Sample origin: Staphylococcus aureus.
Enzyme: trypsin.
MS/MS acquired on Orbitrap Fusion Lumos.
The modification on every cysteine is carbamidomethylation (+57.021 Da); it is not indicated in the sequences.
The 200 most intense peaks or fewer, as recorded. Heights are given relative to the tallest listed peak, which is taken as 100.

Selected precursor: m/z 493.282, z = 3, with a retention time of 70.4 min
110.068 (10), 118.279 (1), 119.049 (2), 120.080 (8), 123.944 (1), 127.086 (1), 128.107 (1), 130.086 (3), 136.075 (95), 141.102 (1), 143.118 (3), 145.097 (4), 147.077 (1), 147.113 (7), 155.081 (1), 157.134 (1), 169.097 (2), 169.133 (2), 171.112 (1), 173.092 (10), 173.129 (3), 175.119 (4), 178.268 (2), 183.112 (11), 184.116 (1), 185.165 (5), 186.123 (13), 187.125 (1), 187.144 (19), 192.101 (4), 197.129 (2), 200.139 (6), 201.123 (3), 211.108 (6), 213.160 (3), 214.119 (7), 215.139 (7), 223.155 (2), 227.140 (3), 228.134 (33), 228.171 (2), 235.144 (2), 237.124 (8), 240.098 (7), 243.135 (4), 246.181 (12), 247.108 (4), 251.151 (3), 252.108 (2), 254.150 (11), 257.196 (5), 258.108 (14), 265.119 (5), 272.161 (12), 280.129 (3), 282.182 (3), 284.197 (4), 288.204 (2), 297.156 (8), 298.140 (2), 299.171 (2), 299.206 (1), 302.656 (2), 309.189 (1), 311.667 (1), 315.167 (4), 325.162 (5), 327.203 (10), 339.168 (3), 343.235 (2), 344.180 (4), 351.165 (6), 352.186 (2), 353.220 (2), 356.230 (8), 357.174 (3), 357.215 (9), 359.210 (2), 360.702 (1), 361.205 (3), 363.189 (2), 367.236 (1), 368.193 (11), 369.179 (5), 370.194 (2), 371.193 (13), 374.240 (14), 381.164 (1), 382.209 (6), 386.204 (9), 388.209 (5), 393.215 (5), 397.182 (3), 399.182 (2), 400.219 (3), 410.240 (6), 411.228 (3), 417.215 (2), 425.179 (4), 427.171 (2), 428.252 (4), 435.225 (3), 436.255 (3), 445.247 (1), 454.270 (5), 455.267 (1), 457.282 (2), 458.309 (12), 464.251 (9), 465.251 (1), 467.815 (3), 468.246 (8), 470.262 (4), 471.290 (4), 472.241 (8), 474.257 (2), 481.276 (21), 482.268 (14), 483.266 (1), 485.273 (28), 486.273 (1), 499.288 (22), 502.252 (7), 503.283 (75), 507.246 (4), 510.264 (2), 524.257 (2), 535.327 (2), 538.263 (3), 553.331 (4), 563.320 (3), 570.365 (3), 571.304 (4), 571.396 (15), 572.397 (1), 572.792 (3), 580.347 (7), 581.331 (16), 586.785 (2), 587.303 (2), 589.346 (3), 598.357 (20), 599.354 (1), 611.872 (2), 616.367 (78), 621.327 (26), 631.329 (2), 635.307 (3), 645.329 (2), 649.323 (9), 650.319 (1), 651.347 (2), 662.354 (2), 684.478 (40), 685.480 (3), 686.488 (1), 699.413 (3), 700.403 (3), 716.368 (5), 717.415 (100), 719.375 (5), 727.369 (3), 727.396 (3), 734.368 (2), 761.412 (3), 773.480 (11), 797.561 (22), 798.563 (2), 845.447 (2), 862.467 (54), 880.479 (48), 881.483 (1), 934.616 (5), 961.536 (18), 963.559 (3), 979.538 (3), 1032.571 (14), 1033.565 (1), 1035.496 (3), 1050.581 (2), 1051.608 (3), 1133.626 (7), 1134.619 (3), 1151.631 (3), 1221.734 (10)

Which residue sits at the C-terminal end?
Lysine (K).

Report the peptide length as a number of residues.
Peptide length = 13 residues.

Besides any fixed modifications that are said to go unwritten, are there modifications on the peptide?
None.

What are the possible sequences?
#1 LNVTAVYTIEQVK, secure, 99%

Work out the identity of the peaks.
147.113 = y1 +K; 246.181 = y2 +V; 374.240 = y3 +Q; 503.283 = y4 +E; 616.367 = y5 +I; 717.415 = y6 +T; 359.210 = y6^2+; 880.479 = y7 +Y; 979.538 = y8 +V; 1050.581 = y9 +A; 1151.631 = y10 +T; 228.134 = b2 +LN; 327.203 = b3 +V; 428.252 = b4 +T; 499.288 = b5 +A; 598.357 = b6 +V; 862.467 = b8 +YT; 130.086 = y1-NH3; 228.171 = y2-H2O; 356.230 = y3-H2O; 357.215 = y3-NH3; 485.273 = y4-H2O; 961.536 = y8-H2O; 1032.571 = y9-H2O; 1133.626 = y10-H2O; 211.108 = b2-NH3; 309.189 = b3-H2O; 410.240 = b4-H2O; 411.228 = b4-NH3; 481.276 = b5-H2O; 580.347 = b6-H2O; 581.331 = b6-NH3; 845.447 = b8-NH3; 200.139 = a2; 299.206 = a3; 471.290 = a5; 570.365 = a6; 143.118 = int(AV-CO); 145.097 = int(TA-CO); 155.081 = int(TA-H2O); 171.112 = int(AV); 173.092 = int(TA); 173.129 = int(VT-CO); 183.112 = int(VT-H2O); 186.123 = int(NV-CO); 187.144 = int(TI-CO); 197.129 = int(TI-H2O); 201.123 = int(VT); 214.119 = int(NV); 215.139 = int(TI); 237.124 = int(YT-CO); 240.098 = int(EQ-H2O); 243.135 = int(IE); 247.108 = int(YT-H2O); 254.150 = int(VTA-H2O); 258.108 = int(EQ); 265.119 = int(YT); 272.161 = int(VTA); 297.156 = int(NVT-H2O); 315.167 = int(NVT); 339.168 = int(EQV-H2O); 344.180 = int(TIE); 357.174 = int(EQV); 371.193 = int(IEQ); 386.204 = int(NVTA); 435.225 = int(TAVY); 470.262 = int(IEQV); 472.241 = int(TIEQ); 507.246 = int(YTIE); 136.075 = immonium Y; 184.116 = int(VT-H2O) M+1; 187.125 = int(NV-CO) M+1; 486.273 = y4-H2O M+1; 599.354 = b6 M+1; 881.483 = y7 M+1; 1033.565 = y9-H2O M+1

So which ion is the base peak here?
The peak at m/z 717.415 belongs to y6, i.e. the last 6 residues (TIEQVK), charge 1+.

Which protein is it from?
Transaldolase (GAY51_06155, A0A6A9GXM1), residues 115 to 127 (other genes whose proteins hold it: 4).

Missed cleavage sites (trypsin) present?
Missed cleavages: none.